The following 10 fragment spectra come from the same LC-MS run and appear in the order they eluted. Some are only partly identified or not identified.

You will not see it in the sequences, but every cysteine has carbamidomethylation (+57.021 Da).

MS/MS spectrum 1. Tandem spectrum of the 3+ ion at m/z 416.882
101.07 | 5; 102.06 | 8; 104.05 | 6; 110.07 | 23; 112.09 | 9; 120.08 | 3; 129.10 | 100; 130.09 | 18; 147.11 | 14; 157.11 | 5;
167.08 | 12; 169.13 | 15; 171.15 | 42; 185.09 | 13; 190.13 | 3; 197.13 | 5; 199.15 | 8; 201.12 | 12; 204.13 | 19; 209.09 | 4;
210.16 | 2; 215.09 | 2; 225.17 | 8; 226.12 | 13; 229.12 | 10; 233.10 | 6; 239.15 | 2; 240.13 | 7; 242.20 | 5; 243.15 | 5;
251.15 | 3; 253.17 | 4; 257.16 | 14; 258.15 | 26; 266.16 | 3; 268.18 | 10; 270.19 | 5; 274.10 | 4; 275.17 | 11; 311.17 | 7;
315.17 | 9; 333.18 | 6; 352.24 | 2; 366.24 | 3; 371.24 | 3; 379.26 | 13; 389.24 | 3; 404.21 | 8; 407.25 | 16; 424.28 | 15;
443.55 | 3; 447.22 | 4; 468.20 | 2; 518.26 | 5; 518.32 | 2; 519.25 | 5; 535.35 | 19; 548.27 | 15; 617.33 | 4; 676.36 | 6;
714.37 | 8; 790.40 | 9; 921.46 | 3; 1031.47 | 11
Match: VVEMNKTGDQK (near certain, 99%)
Mods: none
Intensity explained: 45%
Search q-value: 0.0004
Precursor neutral mass: 1247.624 Da
Order not fixed by the main ion series: E3-M4, G8-D9
Peaks accounted for:
101.07 | 5 immonium Q; 102.06 | 8 immonium E; 104.05 | 6 immonium M; 110.07 | 23 unassigned; 112.09 | 9 unassigned; 120.08 | 3 unassigned; 129.10 | 100 y1-H2O; 130.09 | 18 y1-NH3; 147.11 | 14 y1; 157.11 | 5 unassigned;
167.08 | 12 unassigned; 169.13 | 15 unassigned; 171.15 | 42 a2; 185.09 | 13 unassigned; 190.13 | 3 unassigned; 197.13 | 5 unassigned; 199.15 | 8 b2; 201.12 | 12 unassigned; 204.13 | 19 unassigned; 209.09 | 4 unassigned;
210.16 | 2 unassigned; 215.09 | 2 unassigned; 225.17 | 8 unassigned; 226.12 | 13 unassigned; 229.12 | 10 unassigned; 233.10 | 6 unassigned; 239.15 | 2 unassigned; 240.13 | 7 unassigned; 242.20 | 5 unassigned; 243.15 | 5 unassigned;
251.15 | 3 unassigned; 253.17 | 4 unassigned; 257.16 | 14 y2-H2O; 258.15 | 26 y2-NH3; 266.16 | 3 unassigned; 268.18 | 10 unassigned; 270.19 | 5 unassigned; 274.10 | 4 int(TGD); 275.17 | 11 y2; 311.17 | 7 unassigned;
315.17 | 9 unassigned; 333.18 | 6 unassigned; 352.24 | 2 unassigned; 366.24 | 3 unassigned; 371.24 | 3 unassigned; 379.26 | 13 unassigned; 389.24 | 3 unassigned; 404.21 | 8 unassigned; 407.25 | 16 unassigned; 424.28 | 15 unassigned;
443.55 | 3 unassigned; 447.22 | 4 y4; 468.20 | 2 unassigned; 518.26 | 5 unassigned; 518.32 | 2 unassigned; 519.25 | 5 unassigned; 535.35 | 19 unassigned; 548.27 | 15 y5; 617.33 | 4 unassigned; 676.36 | 6 y6;
714.37 | 8 unassigned; 790.40 | 9 y7; 921.46 | 3 unassigned; 1031.47 | 11 unassigned
Probably mixed in: RIHKPVNAEGK/3 at m/z 416.91, with y2 204.13, b2 270.19, y3 333.18, y4 404.21, b3 407.25, y5 518.26, b4 535.35, y6 617.33, y7 714.37

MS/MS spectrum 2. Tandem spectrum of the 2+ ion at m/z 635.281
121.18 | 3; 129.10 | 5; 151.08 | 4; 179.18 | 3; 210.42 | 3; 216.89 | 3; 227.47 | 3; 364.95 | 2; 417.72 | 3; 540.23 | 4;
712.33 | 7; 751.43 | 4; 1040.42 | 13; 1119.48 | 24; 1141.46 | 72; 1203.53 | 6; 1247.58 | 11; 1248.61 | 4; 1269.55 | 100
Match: KYYHPCNCK (toss-up, 60%) or none of these (toss-up, 40%)
Precursor neutral mass: 1268.547 Da
Peaks accounted for:
121.18 | 3 unassigned; 129.10 | 5 y1-H2O; 151.08 | 4 unassigned; 179.18 | 3 unassigned; 210.42 | 3 unassigned; 216.89 | 3 unassigned; 227.47 | 3 unassigned; 364.95 | 2 unassigned; 417.72 | 3 unassigned; 540.23 | 4 unassigned;
712.33 | 7 unassigned; 751.43 | 4 unassigned; 1040.42 | 13 unassigned; 1119.48 | 24 unassigned; 1141.46 | 72 y8; 1203.53 | 6 unassigned; 1247.58 | 11 unassigned; 1248.61 | 4 unassigned; 1269.55 | 100 precursor

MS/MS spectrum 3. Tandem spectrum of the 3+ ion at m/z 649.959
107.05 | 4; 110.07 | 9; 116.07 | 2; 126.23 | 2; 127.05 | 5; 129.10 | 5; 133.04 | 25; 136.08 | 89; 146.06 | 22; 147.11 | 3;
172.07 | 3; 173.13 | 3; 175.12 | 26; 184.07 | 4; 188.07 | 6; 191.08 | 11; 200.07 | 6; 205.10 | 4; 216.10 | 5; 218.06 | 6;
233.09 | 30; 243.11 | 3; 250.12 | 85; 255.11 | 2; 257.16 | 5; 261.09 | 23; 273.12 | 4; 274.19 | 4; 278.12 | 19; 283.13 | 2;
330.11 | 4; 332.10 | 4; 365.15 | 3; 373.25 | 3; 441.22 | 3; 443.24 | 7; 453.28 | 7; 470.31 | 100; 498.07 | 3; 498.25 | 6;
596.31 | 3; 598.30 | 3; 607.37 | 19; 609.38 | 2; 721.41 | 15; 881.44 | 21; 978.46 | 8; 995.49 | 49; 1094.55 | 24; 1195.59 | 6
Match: NYSGCGNTVNCNHPVVR (near certain, 99%)
Mods: only the fixed ones
Intensity explained: 81%
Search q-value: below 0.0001
Precursor neutral mass: 1946.855 Da
Order not fixed by the main ion series: N1-Y2, G4-N7
Peaks accounted for:
107.05 | 4 unassigned; 110.07 | 9 immonium H; 116.07 | 2 unassigned; 126.23 | 2 unassigned; 127.05 | 5 unassigned; 129.10 | 5 unassigned; 133.04 | 25 immonium C(cam); 136.08 | 89 immonium Y; 146.06 | 22 unassigned; 147.11 | 3 unassigned;
172.07 | 3 int(GN); 173.13 | 3 unassigned; 175.12 | 26 y1; 184.07 | 4 unassigned; 188.07 | 6 unassigned; 191.08 | 11 unassigned; 200.07 | 6 unassigned; 205.10 | 4 unassigned; 216.10 | 5 int(NT); 218.06 | 6 int(GC);
233.09 | 30 unassigned; 243.11 | 3 unassigned; 250.12 | 85 a2; 255.11 | 2 int(GNT-H2O); 257.16 | 5 y2-NH3; 261.09 | 23 b2-NH3; 273.12 | 4 int(GNT); 274.19 | 4 y2; 278.12 | 19 b2; 283.13 | 2 unassigned;
330.11 | 4 unassigned; 332.10 | 4 int(CGN); 365.15 | 3 b3; 373.25 | 3 y3; 441.22 | 3 y7 2+; 443.24 | 7 unassigned; 453.28 | 7 y4-NH3; 470.31 | 100 y4; 498.07 | 3 unassigned; 498.25 | 6 y8 2+;
596.31 | 3 unassigned; 598.30 | 3 y10 2+; 607.37 | 19 y5; 609.38 | 2 unassigned; 721.41 | 15 y6; 881.44 | 21 y7; 978.46 | 8 y8-NH3; 995.49 | 49 y8; 1094.55 | 24 y9; 1195.59 | 6 y10

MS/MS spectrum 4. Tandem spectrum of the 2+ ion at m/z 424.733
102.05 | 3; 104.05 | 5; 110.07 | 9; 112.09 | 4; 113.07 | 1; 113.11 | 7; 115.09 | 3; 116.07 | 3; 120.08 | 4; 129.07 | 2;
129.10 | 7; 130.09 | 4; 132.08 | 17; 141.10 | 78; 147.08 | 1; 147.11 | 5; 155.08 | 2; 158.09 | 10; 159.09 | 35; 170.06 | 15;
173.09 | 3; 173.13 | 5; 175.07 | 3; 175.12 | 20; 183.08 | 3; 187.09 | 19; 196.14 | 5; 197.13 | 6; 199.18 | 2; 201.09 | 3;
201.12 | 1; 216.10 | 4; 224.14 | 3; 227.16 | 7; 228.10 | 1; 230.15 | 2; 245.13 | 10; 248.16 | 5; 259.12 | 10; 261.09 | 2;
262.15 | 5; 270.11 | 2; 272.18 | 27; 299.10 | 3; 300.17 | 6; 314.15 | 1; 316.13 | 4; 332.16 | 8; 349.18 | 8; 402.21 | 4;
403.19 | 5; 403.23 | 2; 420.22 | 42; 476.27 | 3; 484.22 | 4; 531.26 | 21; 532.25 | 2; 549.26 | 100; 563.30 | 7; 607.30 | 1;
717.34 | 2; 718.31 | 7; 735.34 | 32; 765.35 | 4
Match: QLMEVTK (very likely, 90%)
Mods: none
Intensity explained: 7%
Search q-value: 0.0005
Precursor neutral mass: 847.451 Da
Order not fixed by the main ion series: Q1-L2, E4-V5
Peaks accounted for:
102.05 | 3 immonium E; 104.05 | 5 immonium M; 110.07 | 9 unassigned; 112.09 | 4 unassigned; 113.07 | 1 unassigned; 113.11 | 7 unassigned; 115.09 | 3 unassigned; 116.07 | 3 unassigned; 120.08 | 4 unassigned; 129.07 | 2 unassigned;
129.10 | 7 y1-H2O; 130.09 | 4 y1-NH3; 132.08 | 17 unassigned; 141.10 | 78 unassigned; 147.08 | 1 unassigned; 147.11 | 5 y1; 155.08 | 2 unassigned; 158.09 | 10 unassigned; 159.09 | 35 unassigned; 170.06 | 15 unassigned;
173.09 | 3 unassigned; 173.13 | 5 unassigned; 175.07 | 3 unassigned; 175.12 | 20 unassigned; 183.08 | 3 unassigned; 187.09 | 19 unassigned; 196.14 | 5 unassigned; 197.13 | 6 unassigned; 199.18 | 2 unassigned; 201.09 | 3 unassigned;
201.12 | 1 unassigned; 216.10 | 4 unassigned; 224.14 | 3 b2-H2O; 227.16 | 7 unassigned; 228.10 | 1 unassigned; 230.15 | 2 y2-H2O; 245.13 | 10 unassigned; 248.16 | 5 y2; 259.12 | 10 unassigned; 261.09 | 2 unassigned;
262.15 | 5 unassigned; 270.11 | 2 unassigned; 272.18 | 27 unassigned; 299.10 | 3 unassigned; 300.17 | 6 unassigned; 314.15 | 1 unassigned; 316.13 | 4 unassigned; 332.16 | 8 unassigned; 349.18 | 8 unassigned; 402.21 | 4 unassigned;
403.19 | 5 unassigned; 403.23 | 2 unassigned; 420.22 | 42 unassigned; 476.27 | 3 y4; 484.22 | 4 b4-H2O; 531.26 | 21 unassigned; 532.25 | 2 unassigned; 549.26 | 100 unassigned; 563.30 | 7 unassigned; 607.30 | 1 y5;
717.34 | 2 unassigned; 718.31 | 7 unassigned; 735.34 | 32 unassigned; 765.35 | 4 unassigned
Probably mixed in: LWEASSR/2 at m/z 424.72, with y1 175.12, y2 262.15, b2 300.17, y3 349.18, y4 420.22, y5 549.26, y6 735.34

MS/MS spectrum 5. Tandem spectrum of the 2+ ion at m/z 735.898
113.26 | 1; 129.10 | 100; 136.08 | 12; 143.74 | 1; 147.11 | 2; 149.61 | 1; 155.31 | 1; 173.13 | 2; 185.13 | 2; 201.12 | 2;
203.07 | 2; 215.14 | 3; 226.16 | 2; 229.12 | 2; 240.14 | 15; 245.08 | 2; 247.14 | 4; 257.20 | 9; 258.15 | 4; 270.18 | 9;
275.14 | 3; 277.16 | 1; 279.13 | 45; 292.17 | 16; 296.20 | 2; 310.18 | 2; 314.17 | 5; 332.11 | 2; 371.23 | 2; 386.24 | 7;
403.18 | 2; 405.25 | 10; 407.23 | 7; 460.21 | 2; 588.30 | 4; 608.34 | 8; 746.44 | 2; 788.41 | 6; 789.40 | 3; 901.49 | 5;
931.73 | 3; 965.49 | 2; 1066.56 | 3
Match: YKLTVSDEKKPY (very likely, 90%)
Mods: none
Intensity explained: 35%
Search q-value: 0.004
Precursor neutral mass: 1469.781 Da
Order not fixed by the main ion series: Y1-K2, V5-K9, P11-Y12
Peaks accounted for:
113.26 | 1 unassigned; 129.10 | 100 unassigned; 136.08 | 12 immonium Y; 143.74 | 1 unassigned; 147.11 | 2 unassigned; 149.61 | 1 unassigned; 155.31 | 1 unassigned; 173.13 | 2 unassigned; 185.13 | 2 unassigned; 201.12 | 2 unassigned;
203.07 | 2 unassigned; 215.14 | 3 unassigned; 226.16 | 2 unassigned; 229.12 | 2 unassigned; 240.14 | 15 unassigned; 245.08 | 2 unassigned; 247.14 | 4 unassigned; 257.20 | 9 unassigned; 258.15 | 4 unassigned; 270.18 | 9 unassigned;
275.14 | 3 b2-NH3; 277.16 | 1 unassigned; 279.13 | 45 y2; 292.17 | 16 b2; 296.20 | 2 unassigned; 310.18 | 2 unassigned; 314.17 | 5 unassigned; 332.11 | 2 int(SDE); 371.23 | 2 unassigned; 386.24 | 7 int(EKK);
403.18 | 2 int(TVSD); 405.25 | 10 b3; 407.23 | 7 y3; 460.21 | 2 unassigned; 588.30 | 4 unassigned; 608.34 | 8 unassigned; 746.44 | 2 unassigned; 788.41 | 6 unassigned; 789.40 | 3 b7-H2O; 901.49 | 5 unassigned;
931.73 | 3 unassigned; 965.49 | 2 y8; 1066.56 | 3 y9

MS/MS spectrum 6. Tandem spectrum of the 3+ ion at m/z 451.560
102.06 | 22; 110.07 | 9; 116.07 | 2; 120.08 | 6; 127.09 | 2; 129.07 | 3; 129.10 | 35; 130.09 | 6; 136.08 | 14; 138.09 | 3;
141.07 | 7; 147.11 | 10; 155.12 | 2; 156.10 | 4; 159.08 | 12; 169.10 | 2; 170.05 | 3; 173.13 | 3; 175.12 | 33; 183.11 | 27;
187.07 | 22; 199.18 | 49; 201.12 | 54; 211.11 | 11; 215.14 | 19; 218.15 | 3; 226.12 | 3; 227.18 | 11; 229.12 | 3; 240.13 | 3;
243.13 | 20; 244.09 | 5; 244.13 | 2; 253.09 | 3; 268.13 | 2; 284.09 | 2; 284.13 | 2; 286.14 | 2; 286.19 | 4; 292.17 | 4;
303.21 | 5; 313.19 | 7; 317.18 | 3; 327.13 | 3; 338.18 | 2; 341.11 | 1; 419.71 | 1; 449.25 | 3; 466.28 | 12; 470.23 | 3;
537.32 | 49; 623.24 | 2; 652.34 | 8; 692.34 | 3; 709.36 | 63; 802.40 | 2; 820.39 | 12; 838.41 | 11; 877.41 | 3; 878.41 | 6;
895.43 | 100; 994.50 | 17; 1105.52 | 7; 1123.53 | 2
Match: GAVWHDSPADVAK (very likely, 90%)
Mods: none
Intensity explained: 17%
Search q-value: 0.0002
Precursor neutral mass: 1351.658 Da
Order not fixed by the main ion series: G1-A2, V3-W4, D6-V11
Peaks accounted for:
102.06 | 22 unassigned; 110.07 | 9 immonium H; 116.07 | 2 unassigned; 120.08 | 6 unassigned; 127.09 | 2 unassigned; 129.07 | 3 b2; 129.10 | 35 y1-H2O; 130.09 | 6 y1-NH3; 136.08 | 14 unassigned; 138.09 | 3 unassigned;
141.07 | 7 unassigned; 147.11 | 10 y1; 155.12 | 2 unassigned; 156.10 | 4 unassigned; 159.08 | 12 unassigned; 169.10 | 2 unassigned; 170.05 | 3 unassigned; 173.13 | 3 unassigned; 175.12 | 33 unassigned; 183.11 | 27 unassigned;
187.07 | 22 unassigned; 199.18 | 49 unassigned; 201.12 | 54 y2-NH3; 211.11 | 11 unassigned; 215.14 | 19 unassigned; 218.15 | 3 y2; 226.12 | 3 unassigned; 227.18 | 11 unassigned; 229.12 | 3 unassigned; 240.13 | 3 unassigned;
243.13 | 20 unassigned; 244.09 | 5 unassigned; 244.13 | 2 unassigned; 253.09 | 3 unassigned; 268.13 | 2 unassigned; 284.09 | 2 unassigned; 284.13 | 2 unassigned; 286.14 | 2 unassigned; 286.19 | 4 unassigned; 292.17 | 4 unassigned;
303.21 | 5 unassigned; 313.19 | 7 unassigned; 317.18 | 3 unassigned; 327.13 | 3 unassigned; 338.18 | 2 unassigned; 341.11 | 1 unassigned; 419.71 | 1 unassigned; 449.25 | 3 unassigned; 466.28 | 12 unassigned; 470.23 | 3 y9 2+;
537.32 | 49 unassigned; 623.24 | 2 unassigned; 652.34 | 8 unassigned; 692.34 | 3 unassigned; 709.36 | 63 unassigned; 802.40 | 2 y8; 820.39 | 12 unassigned; 838.41 | 11 unassigned; 877.41 | 3 unassigned; 878.41 | 6 unassigned;
895.43 | 100 unassigned; 994.50 | 17 unassigned; 1105.52 | 7 unassigned; 1123.53 | 2 unassigned
Probably mixed in: ILEVGEGDAYKR/3 at m/z 450.58, with y1 175.12, b2 227.18, y2 303.21, y3 466.28, y4 537.32, y5 652.34, y6 709.36, y7 838.41, y8 895.43, y9 994.50

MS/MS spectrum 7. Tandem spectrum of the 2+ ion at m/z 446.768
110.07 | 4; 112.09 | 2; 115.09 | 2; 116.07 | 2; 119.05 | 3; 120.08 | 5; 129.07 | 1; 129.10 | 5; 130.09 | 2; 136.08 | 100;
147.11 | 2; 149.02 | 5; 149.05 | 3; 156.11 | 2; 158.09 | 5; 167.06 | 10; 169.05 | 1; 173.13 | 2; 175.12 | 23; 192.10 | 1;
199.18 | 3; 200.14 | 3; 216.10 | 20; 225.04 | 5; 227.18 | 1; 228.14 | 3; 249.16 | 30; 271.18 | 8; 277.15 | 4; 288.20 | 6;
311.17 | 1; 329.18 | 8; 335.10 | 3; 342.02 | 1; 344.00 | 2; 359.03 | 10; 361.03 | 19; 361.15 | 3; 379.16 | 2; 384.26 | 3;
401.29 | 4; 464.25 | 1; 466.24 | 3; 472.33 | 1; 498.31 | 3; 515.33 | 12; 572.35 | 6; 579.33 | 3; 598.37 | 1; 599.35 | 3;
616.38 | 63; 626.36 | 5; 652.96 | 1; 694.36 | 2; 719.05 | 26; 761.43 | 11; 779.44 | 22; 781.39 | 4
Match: LYTNILR (near certain, 99%)
Mods: none
Intensity explained: 70%
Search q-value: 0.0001
Precursor neutral mass: 891.521 Da
Order not fixed by the main ion series: none
Peaks accounted for:
110.07 | 4 unassigned; 112.09 | 2 immonium R-NH3; 115.09 | 2 unassigned; 116.07 | 2 unassigned; 119.05 | 3 unassigned; 120.08 | 5 unassigned; 129.07 | 1 unassigned; 129.10 | 5 unassigned; 130.09 | 2 unassigned; 136.08 | 100 immonium Y;
147.11 | 2 unassigned; 149.02 | 5 unassigned; 149.05 | 3 unassigned; 156.11 | 2 unassigned; 158.09 | 5 y1-NH3; 167.06 | 10 unassigned; 169.05 | 1 unassigned; 173.13 | 2 unassigned; 175.12 | 23 y1; 192.10 | 1 unassigned;
199.18 | 3 int(IL-CO); 200.14 | 3 int(NI-CO); 216.10 | 20 int(TN); 225.04 | 5 unassigned; 227.18 | 1 int(IL); 228.14 | 3 int(NI); 249.16 | 30 a2; 271.18 | 8 y2-NH3; 277.15 | 4 b2; 288.20 | 6 y2;
311.17 | 1 int(TNI-H2O); 329.18 | 8 int(TNI); 335.10 | 3 unassigned; 342.02 | 1 unassigned; 344.00 | 2 unassigned; 359.03 | 10 unassigned; 361.03 | 19 unassigned; 361.15 | 3 int(YTN-H2O); 379.16 | 2 int(YTN); 384.26 | 3 y3-NH3;
401.29 | 4 y3; 464.25 | 1 unassigned; 466.24 | 3 unassigned; 472.33 | 1 unassigned; 498.31 | 3 y4-NH3; 515.33 | 12 y4; 572.35 | 6 unassigned; 579.33 | 3 unassigned; 598.37 | 1 y5-H2O; 599.35 | 3 y5-NH3;
616.38 | 63 y5; 626.36 | 5 unassigned; 652.96 | 1 unassigned; 694.36 | 2 unassigned; 719.05 | 26 unassigned; 761.43 | 11 y6-H2O; 779.44 | 22 y6; 781.39 | 4 unassigned
Probably mixed in: ISDIFSGR/2 at m/z 447.74, with y4 466.24, y5 579.33, y6 694.36, y7 781.39

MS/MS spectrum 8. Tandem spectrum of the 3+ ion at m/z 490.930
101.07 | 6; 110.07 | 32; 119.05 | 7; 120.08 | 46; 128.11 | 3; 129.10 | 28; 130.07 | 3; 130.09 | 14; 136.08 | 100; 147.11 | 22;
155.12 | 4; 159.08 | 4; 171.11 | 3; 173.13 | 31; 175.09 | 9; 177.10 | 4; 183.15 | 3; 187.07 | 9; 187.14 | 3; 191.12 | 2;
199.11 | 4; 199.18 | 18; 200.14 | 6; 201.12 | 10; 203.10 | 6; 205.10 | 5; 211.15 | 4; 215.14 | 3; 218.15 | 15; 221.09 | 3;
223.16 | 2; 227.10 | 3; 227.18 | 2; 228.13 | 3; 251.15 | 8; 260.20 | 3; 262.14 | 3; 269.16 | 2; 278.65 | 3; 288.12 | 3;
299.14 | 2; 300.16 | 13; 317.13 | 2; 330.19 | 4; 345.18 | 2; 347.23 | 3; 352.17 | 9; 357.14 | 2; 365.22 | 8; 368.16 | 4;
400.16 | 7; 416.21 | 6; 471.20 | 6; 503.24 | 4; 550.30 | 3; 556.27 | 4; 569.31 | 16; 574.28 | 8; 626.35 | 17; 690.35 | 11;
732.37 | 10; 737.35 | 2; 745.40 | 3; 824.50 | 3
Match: DFHALQNANISIK (very likely, 90%)
Mods: none
Intensity explained: 28%
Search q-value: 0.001
Precursor neutral mass: 1469.768 Da
Order not fixed by the main ion series: D1-H3, L5-I10
Peaks accounted for:
101.07 | 6 immonium Q; 110.07 | 32 immonium H; 119.05 | 7 unassigned; 120.08 | 46 immonium F; 128.11 | 3 unassigned; 129.10 | 28 y1-H2O; 130.07 | 3 unassigned; 130.09 | 14 y1-NH3; 136.08 | 100 unassigned; 147.11 | 22 y1;
155.12 | 4 unassigned; 159.08 | 4 unassigned; 171.11 | 3 unassigned; 173.13 | 31 unassigned; 175.09 | 9 unassigned; 177.10 | 4 unassigned; 183.15 | 3 unassigned; 187.07 | 9 unassigned; 187.14 | 3 unassigned; 191.12 | 2 unassigned;
199.11 | 4 unassigned; 199.18 | 18 unassigned; 200.14 | 6 unassigned; 201.12 | 10 unassigned; 203.10 | 6 unassigned; 205.10 | 5 unassigned; 211.15 | 4 unassigned; 215.14 | 3 unassigned; 218.15 | 15 unassigned; 221.09 | 3 unassigned;
223.16 | 2 unassigned; 227.10 | 3 unassigned; 227.18 | 2 unassigned; 228.13 | 3 unassigned; 251.15 | 8 unassigned; 260.20 | 3 y2; 262.14 | 3 unassigned; 269.16 | 2 unassigned; 278.65 | 3 unassigned; 288.12 | 3 unassigned;
299.14 | 2 unassigned; 300.16 | 13 unassigned; 317.13 | 2 unassigned; 330.19 | 4 unassigned; 345.18 | 2 unassigned; 347.23 | 3 y3; 352.17 | 9 unassigned; 357.14 | 2 unassigned; 365.22 | 8 unassigned; 368.16 | 4 unassigned;
400.16 | 7 b3; 416.21 | 6 unassigned; 471.20 | 6 b4; 503.24 | 4 unassigned; 550.30 | 3 unassigned; 556.27 | 4 unassigned; 569.31 | 16 unassigned; 574.28 | 8 unassigned; 626.35 | 17 unassigned; 690.35 | 11 unassigned;
732.37 | 10 unassigned; 737.35 | 2 unassigned; 745.40 | 3 unassigned; 824.50 | 3 unassigned
Probably mixed in: KSASEAYYGFFAK/3 at m/z 490.24, with y2 218.15, y3 365.22, y5 569.31, b6 574.28, y6 732.37, b7 737.35

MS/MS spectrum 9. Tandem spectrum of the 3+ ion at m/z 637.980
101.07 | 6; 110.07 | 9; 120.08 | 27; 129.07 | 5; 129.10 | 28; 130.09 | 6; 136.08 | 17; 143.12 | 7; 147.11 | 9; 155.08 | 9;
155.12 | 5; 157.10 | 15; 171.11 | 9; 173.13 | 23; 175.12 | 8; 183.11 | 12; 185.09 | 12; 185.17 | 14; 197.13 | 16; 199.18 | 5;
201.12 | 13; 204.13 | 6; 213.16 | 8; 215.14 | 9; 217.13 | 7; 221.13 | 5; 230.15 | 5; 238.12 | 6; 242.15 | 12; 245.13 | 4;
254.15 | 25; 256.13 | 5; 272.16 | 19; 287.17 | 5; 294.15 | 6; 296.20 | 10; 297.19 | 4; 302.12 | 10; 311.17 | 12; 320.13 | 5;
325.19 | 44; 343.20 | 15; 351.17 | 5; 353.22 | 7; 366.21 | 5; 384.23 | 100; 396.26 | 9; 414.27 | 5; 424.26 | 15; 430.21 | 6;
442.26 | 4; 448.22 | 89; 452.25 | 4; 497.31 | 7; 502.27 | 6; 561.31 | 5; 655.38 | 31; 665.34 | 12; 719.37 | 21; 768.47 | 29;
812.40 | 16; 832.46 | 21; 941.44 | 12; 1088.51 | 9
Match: VIEDVTSASTQAEETFGK (toss-up, 60%) or none of these (toss-up, 40%)
Precursor neutral mass: 1910.918 Da
Peaks accounted for:
101.07 | 6 immonium Q; 110.07 | 9 unassigned; 120.08 | 27 immonium F; 129.07 | 5 unassigned; 129.10 | 28 y1-H2O; 130.09 | 6 y1-NH3; 136.08 | 17 unassigned; 143.12 | 7 unassigned; 147.11 | 9 y1; 155.08 | 9 unassigned;
155.12 | 5 unassigned; 157.10 | 15 unassigned; 171.11 | 9 unassigned; 173.13 | 23 unassigned; 175.12 | 8 unassigned; 183.11 | 12 unassigned; 185.09 | 12 unassigned; 185.17 | 14 a2; 197.13 | 16 unassigned; 199.18 | 5 unassigned;
201.12 | 13 unassigned; 204.13 | 6 y2; 213.16 | 8 b2; 215.14 | 9 unassigned; 217.13 | 7 unassigned; 221.13 | 5 unassigned; 230.15 | 5 unassigned; 238.12 | 6 unassigned; 242.15 | 12 unassigned; 245.13 | 4 unassigned;
254.15 | 25 unassigned; 256.13 | 5 unassigned; 272.16 | 19 unassigned; 287.17 | 5 unassigned; 294.15 | 6 unassigned; 296.20 | 10 unassigned; 297.19 | 4 unassigned; 302.12 | 10 unassigned; 311.17 | 12 unassigned; 320.13 | 5 unassigned;
325.19 | 44 unassigned; 343.20 | 15 unassigned; 351.17 | 5 unassigned; 353.22 | 7 unassigned; 366.21 | 5 unassigned; 384.23 | 100 unassigned; 396.26 | 9 unassigned; 414.27 | 5 unassigned; 424.26 | 15 unassigned; 430.21 | 6 unassigned;
442.26 | 4 unassigned; 448.22 | 89 unassigned; 452.25 | 4 y4; 497.31 | 7 unassigned; 502.27 | 6 unassigned; 561.31 | 5 unassigned; 655.38 | 31 unassigned; 665.34 | 12 unassigned; 719.37 | 21 unassigned; 768.47 | 29 unassigned;
812.40 | 16 unassigned; 832.46 | 21 unassigned; 941.44 | 12 unassigned; 1088.51 | 9 unassigned
Probably mixed in: AGLTVIGTLPGM(+15.99)K/2 at m/z 637.37, with b2 129.07, b3 242.15, y2 294.15, b4 343.20, y3 351.17, b5 442.26, y4 448.22, y5 561.31, y7 719.37, y8 832.46

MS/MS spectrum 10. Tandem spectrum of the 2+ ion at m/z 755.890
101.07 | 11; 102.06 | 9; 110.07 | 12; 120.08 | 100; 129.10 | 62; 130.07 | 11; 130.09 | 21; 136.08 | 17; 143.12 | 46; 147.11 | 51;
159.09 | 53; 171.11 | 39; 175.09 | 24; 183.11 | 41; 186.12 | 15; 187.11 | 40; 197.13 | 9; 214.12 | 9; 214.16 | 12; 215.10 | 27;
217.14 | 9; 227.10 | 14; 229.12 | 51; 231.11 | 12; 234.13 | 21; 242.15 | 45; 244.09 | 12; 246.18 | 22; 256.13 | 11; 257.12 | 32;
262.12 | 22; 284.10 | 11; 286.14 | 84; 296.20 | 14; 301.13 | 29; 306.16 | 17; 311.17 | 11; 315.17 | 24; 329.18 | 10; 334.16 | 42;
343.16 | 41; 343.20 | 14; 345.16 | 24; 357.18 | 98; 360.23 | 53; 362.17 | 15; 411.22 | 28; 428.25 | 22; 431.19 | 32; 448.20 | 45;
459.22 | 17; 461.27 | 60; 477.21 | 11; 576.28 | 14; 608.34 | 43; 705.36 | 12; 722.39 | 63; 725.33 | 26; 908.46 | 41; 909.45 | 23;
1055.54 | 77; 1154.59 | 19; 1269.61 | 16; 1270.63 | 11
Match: AGIDVFWNFTNVK (near certain, 99%)
Mods: none
Intensity explained: 73%
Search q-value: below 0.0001
Precursor neutral mass: 1509.765 Da
Order not fixed by the main ion series: A1-I3
Peaks accounted for:
101.07 | 11 a2; 102.06 | 9 unassigned; 110.07 | 12 unassigned; 120.08 | 100 immonium F; 129.10 | 62 y1-H2O; 130.07 | 11 unassigned; 130.09 | 21 y1-NH3; 136.08 | 17 unassigned; 143.12 | 46 int(GI-CO); 147.11 | 51 y1;
159.09 | 53 immonium W; 171.11 | 39 int(GI); 175.09 | 24 unassigned; 183.11 | 41 unassigned; 186.12 | 15 int(NV-CO); 187.11 | 40 int(DV-CO); 197.13 | 9 unassigned; 214.12 | 9 int(NV); 214.16 | 12 a3; 215.10 | 27 int(DV);
217.14 | 9 unassigned; 227.10 | 14 unassigned; 229.12 | 51 int(ID); 231.11 | 12 unassigned; 234.13 | 21 int(NF-CO); 242.15 | 45 b3; 244.09 | 12 unassigned; 246.18 | 22 y2; 256.13 | 11 unassigned; 257.12 | 32 unassigned;
262.12 | 22 int(NF); 284.10 | 11 unassigned; 286.14 | 84 int(GID); 296.20 | 14 unassigned; 301.13 | 29 int(WN); 306.16 | 17 int(FW-CO); 311.17 | 11 unassigned; 315.17 | 24 int(TNV); 329.18 | 10 a4; 334.16 | 42 int(FW);
343.16 | 41 unassigned; 343.20 | 14 y3-NH3; 345.16 | 24 unassigned; 357.18 | 98 b4; 360.23 | 53 y3; 362.17 | 15 int(DVF); 411.22 | 28 unassigned; 428.25 | 22 unassigned; 431.19 | 32 unassigned; 448.20 | 45 int(FWN);
459.22 | 17 unassigned; 461.27 | 60 y4; 477.21 | 11 int(NFTN); 576.28 | 14 unassigned; 608.34 | 43 y5; 705.36 | 12 y6-NH3; 722.39 | 63 y6; 725.33 | 26 unassigned; 908.46 | 41 y7; 909.45 | 23 unassigned;
1055.54 | 77 y8; 1154.59 | 19 unassigned; 1269.61 | 16 unassigned; 1270.63 | 11 unassigned

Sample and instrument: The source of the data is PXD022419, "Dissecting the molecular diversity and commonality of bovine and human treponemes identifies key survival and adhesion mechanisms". Comparative genomics of bovine digital dermatitis treponemes, human treponemes and a bovine gastrointestinal treponeme, supported by shotgun proteomics of the sequenced strains grown in routine culture. Proteomes were used to confirm expression of genes unique to bovine strains, such as the phosphate utilisation cluster and the mannuronic acid sugar pathway. The sample: material: cell pellet. The protease used was trypsin. The peptides were measured on Q Exactive.